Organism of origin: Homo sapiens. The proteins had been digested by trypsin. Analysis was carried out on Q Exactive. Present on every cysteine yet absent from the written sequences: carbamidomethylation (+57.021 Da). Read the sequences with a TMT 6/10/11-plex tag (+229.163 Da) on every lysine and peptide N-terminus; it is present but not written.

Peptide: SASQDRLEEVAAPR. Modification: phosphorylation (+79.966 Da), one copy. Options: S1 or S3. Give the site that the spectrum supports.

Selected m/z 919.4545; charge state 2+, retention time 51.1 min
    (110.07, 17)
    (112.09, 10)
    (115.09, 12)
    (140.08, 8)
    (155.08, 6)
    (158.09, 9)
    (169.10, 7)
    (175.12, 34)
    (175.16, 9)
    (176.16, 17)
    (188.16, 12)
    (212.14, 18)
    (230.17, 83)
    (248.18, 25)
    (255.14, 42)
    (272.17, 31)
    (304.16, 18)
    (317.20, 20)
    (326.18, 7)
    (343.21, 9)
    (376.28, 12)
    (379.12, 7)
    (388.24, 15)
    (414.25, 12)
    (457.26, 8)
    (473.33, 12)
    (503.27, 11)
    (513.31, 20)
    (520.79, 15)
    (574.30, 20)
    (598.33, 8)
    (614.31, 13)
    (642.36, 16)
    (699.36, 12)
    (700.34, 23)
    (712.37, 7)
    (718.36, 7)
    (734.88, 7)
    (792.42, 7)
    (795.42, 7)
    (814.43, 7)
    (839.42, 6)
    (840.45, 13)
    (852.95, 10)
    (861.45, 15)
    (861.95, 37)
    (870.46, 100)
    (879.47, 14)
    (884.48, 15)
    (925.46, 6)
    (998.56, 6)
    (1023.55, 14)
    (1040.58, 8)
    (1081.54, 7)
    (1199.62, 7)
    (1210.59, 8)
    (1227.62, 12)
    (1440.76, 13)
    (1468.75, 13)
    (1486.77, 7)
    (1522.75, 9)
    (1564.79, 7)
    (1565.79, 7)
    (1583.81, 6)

S3, not S1, is consistent with b1 at 317.20 and b2 at 388.24. The modification is placed on S3, which gives SAS[+79.9663]QDRLEEVAAPR.

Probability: 0.99
Fragment ions:
y1 175.12
y2 272.17
y3 343.21
y4 414.25
y5 513.31
y6 642.36
y8 884.48
y9 1040.58
y9(2+) 520.79
b1 317.20
b2 388.24
y1-NH3 158.09
y2-NH3 255.14
y3-NH3 326.18
y9-NH3 1023.55
y13-H3PO4(2+) 712.37
b3-H3PO4 457.26
b5-H3PO4 700.34
b9-H3PO4 1227.62
b9-H3PO4(2+) 614.31
b11-H3PO4(2+) 699.36
b12-H3PO4 1468.75
b12-H3PO4(2+) 734.88
precursor-H3PO4(2+) 870.46
internal AP 169.10
imm R-NH3 112.09
tag ion 230.17